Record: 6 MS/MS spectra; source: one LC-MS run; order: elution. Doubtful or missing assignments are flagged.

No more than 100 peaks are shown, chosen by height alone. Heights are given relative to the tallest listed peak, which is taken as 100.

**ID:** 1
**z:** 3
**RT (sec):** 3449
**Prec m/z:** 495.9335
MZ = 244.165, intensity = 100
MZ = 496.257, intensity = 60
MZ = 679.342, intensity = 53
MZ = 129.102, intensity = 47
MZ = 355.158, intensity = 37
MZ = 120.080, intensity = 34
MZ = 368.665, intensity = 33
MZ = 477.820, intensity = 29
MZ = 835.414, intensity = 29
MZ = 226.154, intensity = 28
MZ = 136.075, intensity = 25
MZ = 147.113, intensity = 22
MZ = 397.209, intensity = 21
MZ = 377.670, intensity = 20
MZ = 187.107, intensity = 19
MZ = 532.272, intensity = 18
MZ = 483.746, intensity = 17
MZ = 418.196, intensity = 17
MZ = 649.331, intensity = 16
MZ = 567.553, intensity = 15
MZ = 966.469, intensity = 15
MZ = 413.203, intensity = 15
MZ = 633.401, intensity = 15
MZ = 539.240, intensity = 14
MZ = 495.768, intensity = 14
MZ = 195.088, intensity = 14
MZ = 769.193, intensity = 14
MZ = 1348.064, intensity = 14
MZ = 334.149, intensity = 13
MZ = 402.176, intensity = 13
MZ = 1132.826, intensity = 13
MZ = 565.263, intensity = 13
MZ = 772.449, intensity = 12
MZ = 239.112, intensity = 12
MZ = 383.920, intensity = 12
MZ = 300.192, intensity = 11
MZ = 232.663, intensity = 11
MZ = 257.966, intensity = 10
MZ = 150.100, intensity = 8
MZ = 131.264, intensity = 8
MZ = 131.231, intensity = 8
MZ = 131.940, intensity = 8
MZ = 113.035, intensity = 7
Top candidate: THYHQSVIYIPK, 0.99
Formula: C70H104N18O18
Observed mass: 1484.779 Da
Stretches of unproven order: T1-H2
Labelled peaks:
- 244.165: y2
- 129.102: y1-H2O
- 368.665: b6-H2O(2+)
- 226.154: y2-H2O
- 136.075: imm(Y)
- 147.113: y1
- 377.670: b6(2+)
- 483.746: b8(2+)
- 418.196: b7-H2O(2+)
- 966.469: b8
- 633.401: y5
- 539.240: b4
- 334.149: b5(2+)
- 402.176: b3
- 565.263: b9(2+)
- 239.112: b2
- 300.192: int(SVI)

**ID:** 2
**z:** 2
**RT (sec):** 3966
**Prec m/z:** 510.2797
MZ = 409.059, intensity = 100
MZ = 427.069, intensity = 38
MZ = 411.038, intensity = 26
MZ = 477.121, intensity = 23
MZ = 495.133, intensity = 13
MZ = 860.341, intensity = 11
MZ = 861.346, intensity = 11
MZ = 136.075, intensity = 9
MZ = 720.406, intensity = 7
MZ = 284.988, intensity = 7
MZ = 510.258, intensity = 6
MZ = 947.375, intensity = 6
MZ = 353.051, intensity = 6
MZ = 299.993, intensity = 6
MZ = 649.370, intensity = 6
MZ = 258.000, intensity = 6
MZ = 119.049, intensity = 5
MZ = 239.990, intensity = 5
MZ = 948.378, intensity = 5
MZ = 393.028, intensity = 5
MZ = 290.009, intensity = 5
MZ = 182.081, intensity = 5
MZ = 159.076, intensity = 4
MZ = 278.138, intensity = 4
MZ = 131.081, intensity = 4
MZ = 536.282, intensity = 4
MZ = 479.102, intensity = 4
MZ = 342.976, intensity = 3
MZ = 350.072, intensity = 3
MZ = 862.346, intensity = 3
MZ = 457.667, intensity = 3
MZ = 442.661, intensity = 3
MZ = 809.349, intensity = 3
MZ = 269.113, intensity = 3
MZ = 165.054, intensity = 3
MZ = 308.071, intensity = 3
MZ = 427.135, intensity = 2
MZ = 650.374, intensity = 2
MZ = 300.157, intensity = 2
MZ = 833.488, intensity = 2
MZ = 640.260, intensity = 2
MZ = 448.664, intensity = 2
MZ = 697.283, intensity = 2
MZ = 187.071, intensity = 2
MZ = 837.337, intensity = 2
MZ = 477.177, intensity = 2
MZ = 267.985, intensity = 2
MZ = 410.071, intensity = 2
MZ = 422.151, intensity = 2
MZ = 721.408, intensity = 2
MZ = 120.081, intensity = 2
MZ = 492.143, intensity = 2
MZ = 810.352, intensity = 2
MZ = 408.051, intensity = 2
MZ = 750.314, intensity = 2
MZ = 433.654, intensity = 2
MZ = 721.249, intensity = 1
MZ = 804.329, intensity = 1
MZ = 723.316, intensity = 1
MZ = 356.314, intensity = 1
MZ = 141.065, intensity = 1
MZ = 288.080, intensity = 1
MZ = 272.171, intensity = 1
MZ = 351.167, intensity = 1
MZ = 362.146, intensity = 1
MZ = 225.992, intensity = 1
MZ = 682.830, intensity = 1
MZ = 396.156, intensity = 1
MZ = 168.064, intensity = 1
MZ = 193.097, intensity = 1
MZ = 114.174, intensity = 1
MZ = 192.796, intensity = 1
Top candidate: GELALTYPR, 0.65; or something unlisted, 0.35
Observed mass: 1018.545 Da
Labelled peaks:
- 136.075: imm(Y)
- 720.406: y6
- 649.370: y5
- 159.076: a2
- 536.282: y4
- 650.374: y5 M+1
- 300.157: b3
- 833.488: y7
- 187.071: b2
- 721.408: y6 M+1
- 272.171: y2

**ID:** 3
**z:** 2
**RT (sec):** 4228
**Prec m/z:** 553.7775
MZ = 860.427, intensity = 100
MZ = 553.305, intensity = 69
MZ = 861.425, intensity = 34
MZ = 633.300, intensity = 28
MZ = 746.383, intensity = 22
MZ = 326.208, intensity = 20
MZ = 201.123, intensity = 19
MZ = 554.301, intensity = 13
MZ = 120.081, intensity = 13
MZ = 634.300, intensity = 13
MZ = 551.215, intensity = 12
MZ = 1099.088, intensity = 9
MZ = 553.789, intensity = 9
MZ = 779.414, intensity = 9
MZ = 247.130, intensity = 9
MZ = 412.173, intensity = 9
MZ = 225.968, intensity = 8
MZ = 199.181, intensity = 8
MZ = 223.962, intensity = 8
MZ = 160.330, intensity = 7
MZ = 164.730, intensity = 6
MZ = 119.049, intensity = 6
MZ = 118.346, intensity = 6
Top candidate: ARFEELNID, 0.75; or something unlisted, 0.25
Observed mass: 1105.540 Da
Labelled peaks:
- 860.427: b7
- 861.425: b7 M+1
- 633.300: b5
- 746.383: b6
- 120.081: imm(F)
- 634.300: b5 M+1
- 247.130: y2

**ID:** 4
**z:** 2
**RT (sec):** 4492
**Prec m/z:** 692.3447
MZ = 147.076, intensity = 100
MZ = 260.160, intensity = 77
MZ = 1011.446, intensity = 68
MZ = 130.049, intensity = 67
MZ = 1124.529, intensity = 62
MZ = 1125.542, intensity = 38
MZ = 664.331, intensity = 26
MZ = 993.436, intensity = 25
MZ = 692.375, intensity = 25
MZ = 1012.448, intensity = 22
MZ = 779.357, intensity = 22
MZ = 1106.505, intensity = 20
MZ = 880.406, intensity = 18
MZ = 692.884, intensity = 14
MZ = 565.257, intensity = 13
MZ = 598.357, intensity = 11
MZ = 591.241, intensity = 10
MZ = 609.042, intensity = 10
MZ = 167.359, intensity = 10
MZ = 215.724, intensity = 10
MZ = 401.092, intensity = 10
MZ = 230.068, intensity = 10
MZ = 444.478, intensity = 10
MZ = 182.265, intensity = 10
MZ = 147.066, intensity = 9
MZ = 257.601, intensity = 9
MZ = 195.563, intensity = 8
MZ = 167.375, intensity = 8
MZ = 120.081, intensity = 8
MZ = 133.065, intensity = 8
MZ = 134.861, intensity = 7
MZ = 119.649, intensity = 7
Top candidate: FSSDKVDTMIIQ, 0.99
Formula: C60H98N14O21S
Observed mass: 1382.675 Da
Stretches of unproven order: F1-K5
Labelled peaks:
- 147.076: y1
- 260.160: y2
- 1011.446: b9
- 130.049: y1-NH3
- 1124.529: b10
- 1125.542: b10 M+1
- 664.331: b6
- 993.436: b9-H2O
- 1012.448: b9 M+1
- 779.357: b7
- 880.406: b8
- 565.257: b5
- 120.081: imm(F)

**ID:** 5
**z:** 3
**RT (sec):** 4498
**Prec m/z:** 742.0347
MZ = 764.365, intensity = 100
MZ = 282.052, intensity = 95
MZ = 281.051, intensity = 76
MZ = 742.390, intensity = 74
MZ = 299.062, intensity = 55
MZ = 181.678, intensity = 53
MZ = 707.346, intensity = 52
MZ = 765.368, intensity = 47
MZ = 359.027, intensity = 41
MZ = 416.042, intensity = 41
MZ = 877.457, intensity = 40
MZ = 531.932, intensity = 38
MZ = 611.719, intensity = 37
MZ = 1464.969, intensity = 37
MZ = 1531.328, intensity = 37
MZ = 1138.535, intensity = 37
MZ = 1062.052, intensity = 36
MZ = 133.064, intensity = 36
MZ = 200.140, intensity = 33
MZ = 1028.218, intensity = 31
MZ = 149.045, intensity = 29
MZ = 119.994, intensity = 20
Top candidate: NLVQSTTAAAGAGGM(ox)LGPYSGGAR isolated at M+1, 0.60; or something unlisted, 0.40
Observed mass: 2223.082 Da (M+1 peak)
Labelled peaks:
- 764.365: y8
- 707.346: y7
- 765.368: y8 M+1
- 877.457: y9
- 1138.535: y12
- 200.140: a2

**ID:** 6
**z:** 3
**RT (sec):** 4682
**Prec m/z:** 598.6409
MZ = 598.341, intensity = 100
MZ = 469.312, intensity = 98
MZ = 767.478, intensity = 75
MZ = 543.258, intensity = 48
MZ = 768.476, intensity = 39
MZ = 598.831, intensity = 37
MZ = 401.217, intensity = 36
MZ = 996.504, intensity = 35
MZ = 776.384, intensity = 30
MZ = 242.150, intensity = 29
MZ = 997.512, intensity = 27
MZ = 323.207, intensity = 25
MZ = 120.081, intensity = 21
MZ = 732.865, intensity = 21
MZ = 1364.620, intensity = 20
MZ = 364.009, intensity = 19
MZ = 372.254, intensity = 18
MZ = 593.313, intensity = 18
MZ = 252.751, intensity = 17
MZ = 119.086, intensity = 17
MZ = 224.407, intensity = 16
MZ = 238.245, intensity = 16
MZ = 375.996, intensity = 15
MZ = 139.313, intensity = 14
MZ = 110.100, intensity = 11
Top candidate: LQSPENKPFAQMFQK isolated at M+1, 0.60; or something unlisted, 0.40
Observed mass: 1792.901 Da (M+1 peak)
Labelled peaks:
- 996.504: y8
- 776.384: y13(2+)
- 242.150: b2
- 997.512: y8 M+1
- 120.081: imm(F)
- 732.865: y12(2+)

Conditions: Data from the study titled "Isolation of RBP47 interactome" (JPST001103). The sample derives from Arabidopsis thaliana. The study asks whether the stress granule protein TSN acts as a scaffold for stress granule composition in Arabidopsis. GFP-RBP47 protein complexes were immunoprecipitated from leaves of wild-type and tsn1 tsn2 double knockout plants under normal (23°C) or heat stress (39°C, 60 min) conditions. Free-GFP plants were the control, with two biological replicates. Sample conditions: material: leaf; extract: anti-GFP immunoprecipitate, on-bead tryptic digest. Peptides were produced with trypsin as the protease. The mass spectrometer used for acquisition was LTQ Orbitrap.